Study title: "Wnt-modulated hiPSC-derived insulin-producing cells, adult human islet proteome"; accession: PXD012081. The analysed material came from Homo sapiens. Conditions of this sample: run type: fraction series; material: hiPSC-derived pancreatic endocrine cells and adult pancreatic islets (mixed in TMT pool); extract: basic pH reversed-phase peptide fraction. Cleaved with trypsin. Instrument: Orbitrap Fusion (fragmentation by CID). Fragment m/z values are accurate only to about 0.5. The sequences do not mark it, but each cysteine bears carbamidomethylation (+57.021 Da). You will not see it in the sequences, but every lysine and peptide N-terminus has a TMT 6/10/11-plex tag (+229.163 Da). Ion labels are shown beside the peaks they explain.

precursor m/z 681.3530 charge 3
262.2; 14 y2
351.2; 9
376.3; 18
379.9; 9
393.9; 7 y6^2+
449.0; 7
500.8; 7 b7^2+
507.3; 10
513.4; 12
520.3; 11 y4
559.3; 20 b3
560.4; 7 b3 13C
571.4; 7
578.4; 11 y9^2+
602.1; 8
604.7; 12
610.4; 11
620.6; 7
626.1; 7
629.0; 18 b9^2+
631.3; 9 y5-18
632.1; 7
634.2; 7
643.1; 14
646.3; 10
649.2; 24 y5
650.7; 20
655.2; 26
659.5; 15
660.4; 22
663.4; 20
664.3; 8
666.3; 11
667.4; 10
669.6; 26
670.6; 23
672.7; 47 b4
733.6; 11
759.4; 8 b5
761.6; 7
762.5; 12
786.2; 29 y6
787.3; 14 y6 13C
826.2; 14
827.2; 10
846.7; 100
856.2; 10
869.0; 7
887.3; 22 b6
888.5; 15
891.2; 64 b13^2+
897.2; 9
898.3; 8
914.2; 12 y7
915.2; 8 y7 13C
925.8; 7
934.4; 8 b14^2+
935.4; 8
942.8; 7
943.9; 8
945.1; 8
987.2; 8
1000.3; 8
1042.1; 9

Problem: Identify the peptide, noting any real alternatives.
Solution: SELLSQLQQHEEESR
Confidence: 99%

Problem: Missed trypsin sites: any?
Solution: It has none.

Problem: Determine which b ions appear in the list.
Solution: b3, b4, b5, b6, b7, b9, b13 and b14.

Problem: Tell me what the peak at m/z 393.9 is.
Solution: Ion y6^2+ is the peak at m/z 393.9: the last 6 residues (HEEESR), charge 2+.

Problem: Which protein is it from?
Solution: Small ribosomal subunit protein mS31 (MRPS31, Q92665), residues 175 to 189.